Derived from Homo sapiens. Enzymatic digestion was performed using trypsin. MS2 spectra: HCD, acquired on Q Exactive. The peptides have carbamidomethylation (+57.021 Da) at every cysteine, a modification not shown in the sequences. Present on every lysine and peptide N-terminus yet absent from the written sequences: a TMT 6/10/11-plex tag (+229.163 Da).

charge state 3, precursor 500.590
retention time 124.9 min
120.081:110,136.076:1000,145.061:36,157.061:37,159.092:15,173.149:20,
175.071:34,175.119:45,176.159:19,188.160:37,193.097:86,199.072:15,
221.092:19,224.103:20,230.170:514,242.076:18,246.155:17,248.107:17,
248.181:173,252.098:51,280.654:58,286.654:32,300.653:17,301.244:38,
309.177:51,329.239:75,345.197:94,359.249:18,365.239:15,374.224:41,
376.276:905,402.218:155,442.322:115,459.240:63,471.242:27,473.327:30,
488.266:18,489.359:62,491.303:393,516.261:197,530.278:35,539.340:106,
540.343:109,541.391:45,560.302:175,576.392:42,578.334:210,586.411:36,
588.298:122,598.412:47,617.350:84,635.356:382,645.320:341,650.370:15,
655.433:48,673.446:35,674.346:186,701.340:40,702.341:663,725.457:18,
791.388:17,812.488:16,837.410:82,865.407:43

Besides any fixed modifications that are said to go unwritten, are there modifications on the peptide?
No.

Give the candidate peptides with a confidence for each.
  DGWGGYGSDK [very strong, 99%]

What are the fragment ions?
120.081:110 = ?,136.076:1000 = imm. Y,145.061:36 = int(GS),157.061:37 = ?,159.092:15 = imm. W,173.149:20 = ?,
175.071:34 = ?,175.119:45 = ?,176.159:19 = ?,188.160:37 = ?,193.097:86 = int(GY-28),199.072:15 = ?,
221.092:19 = int(GY),224.103:20 = ?,230.170:514 = intact tag,242.076:18 = ?,246.155:17 = y2^2,248.107:17 = ?,
248.181:173 = ?,252.098:51 = ?,280.654:58 = ?,286.654:32 = ?,300.653:17 = ?,301.244:38 = ?,
309.177:51 = y4-18^2,329.239:75 = ?,345.197:94 = b1,359.249:18 = y1-17,365.239:15 = ?,374.224:41 = a2,
376.276:905 = y1,402.218:155 = b2,442.322:115 = ?,459.240:63 = ?,471.242:27 = ?,473.327:30 = ?,
488.266:18 = ?,489.359:62 = ?,491.303:393 = y2,516.261:197 = ?,530.278:35 = ?,539.340:106 = ?,
540.343:109 = ?,541.391:45 = ?,560.302:175 = a3,576.392:42 = ?,578.334:210 = y3,586.411:36 = ?,
588.298:122 = b3,598.412:47 = ?,617.350:84 = y4-18,635.356:382 = y4,645.320:341 = b4,650.370:15 = ?,
655.433:48 = ?,673.446:35 = ?,674.346:186 = a5,701.340:40 = ?,702.341:663 = b5,725.457:18 = ?,
791.388:17 = ?,812.488:16 = ?,837.410:82 = a6,865.407:43 = b6

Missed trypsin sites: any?
No missed sites.